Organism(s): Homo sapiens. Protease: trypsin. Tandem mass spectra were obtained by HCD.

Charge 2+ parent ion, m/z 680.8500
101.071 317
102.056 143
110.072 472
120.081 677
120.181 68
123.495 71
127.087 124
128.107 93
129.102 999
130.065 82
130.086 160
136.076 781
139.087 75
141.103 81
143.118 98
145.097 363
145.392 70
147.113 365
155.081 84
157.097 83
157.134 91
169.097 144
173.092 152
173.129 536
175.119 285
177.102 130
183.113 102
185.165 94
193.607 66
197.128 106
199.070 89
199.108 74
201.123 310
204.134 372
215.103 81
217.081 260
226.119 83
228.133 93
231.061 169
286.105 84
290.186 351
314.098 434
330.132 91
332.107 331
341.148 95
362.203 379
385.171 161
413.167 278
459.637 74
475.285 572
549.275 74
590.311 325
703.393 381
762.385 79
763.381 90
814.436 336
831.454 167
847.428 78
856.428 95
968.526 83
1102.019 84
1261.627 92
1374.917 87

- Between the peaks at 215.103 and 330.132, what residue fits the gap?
  A gap of 115.029 fits aspartate (D), residue mass 115.027.

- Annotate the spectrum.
  101.071 is Q immonium, 129.102 is y1-H2O, 130.086 is y1-NH3, 147.113 is y1, 204.134 is y2, 215.103 is b2, 314.098 is int N(+0.98)DT-H2O, 330.132 is b3, 332.107 is int N(+0.98)DT, 362.203 is y4, 413.167 is b4-H2O, 475.285 is y5, 590.311 is y6, 703.393 is y7, 814.436 is y8-NH3, 831.454 is y8, 1261.627 is y12

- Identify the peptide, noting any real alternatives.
  VN(+0.98)DTVQIDLGTGK
Estimated confidence: high, 99%

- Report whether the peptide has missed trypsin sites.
  Missed sites: 0.

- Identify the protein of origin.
  Small ribosomal subunit protein eS4, Y isoform 1 (RPS4Y1, P22090), residues 156 to 168 (not unique: other genes encoding it, 1).

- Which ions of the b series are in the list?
  b2 and b3.